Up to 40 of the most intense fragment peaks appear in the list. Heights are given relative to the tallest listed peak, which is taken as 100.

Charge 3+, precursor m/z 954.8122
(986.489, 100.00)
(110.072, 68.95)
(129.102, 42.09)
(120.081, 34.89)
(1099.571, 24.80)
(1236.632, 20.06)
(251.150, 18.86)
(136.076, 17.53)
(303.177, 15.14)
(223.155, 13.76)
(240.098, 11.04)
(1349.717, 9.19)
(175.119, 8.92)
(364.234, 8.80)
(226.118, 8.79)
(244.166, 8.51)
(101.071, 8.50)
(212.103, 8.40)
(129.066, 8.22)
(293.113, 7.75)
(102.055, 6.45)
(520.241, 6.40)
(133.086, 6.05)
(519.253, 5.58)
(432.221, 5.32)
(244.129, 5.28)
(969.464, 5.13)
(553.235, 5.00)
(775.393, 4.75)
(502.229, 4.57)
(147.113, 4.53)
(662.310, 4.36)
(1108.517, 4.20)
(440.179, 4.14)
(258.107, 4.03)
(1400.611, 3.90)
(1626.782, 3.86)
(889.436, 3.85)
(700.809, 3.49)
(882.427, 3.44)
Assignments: 986.489 is y8, 110.072 is Imm-H, 120.081 is Imm-F, 1099.571 is y9, 1236.632 is y10, 251.150 is int LH, 136.076 is Imm-Y, 303.177 is y2, 223.155 is int LH-CO, 240.098 is int EQ-H2O, 1349.717 is y11, 175.119 is y1, 364.234 is int ILH, 101.071 is Imm-Q, 212.103 is int PN, 293.113 is int YE, 102.055 is Imm-E, 520.241 is b4, 432.221 is y3, 244.129 is int N[+0.9840]K, 969.464 is y8-NH3, 775.393 is y6, 502.229 is b4-H2O, 662.310 is y5, 440.179 is int FYE, 258.107 is int EQ, 1400.611 is b11, 1626.782 is b13, 889.436 is y7, 700.809 is b11++, 882.427 is b14++
Suggested sequence: FN[+0.9840]KEQQNAFYEILHLPNLTEEQR (confidence 0.80) / FNKEQQN[+0.9840]AFYEILHLPNLTEEQR (confidence 0.10)
Protein match: Immunoglobulin G-binding protein A (spa, P38507)
Residues: 274-296
Species: Staphylococcus aureus

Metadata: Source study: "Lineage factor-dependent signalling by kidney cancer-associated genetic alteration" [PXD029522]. Sample origin: Homo sapiens. The sample: material: cells; health: clear cell renal cell carcinoma; treatment: anti-HIF2A pull-down. The protease used was trypsin. Data were collected with HCD fragmentation on Q Exactive.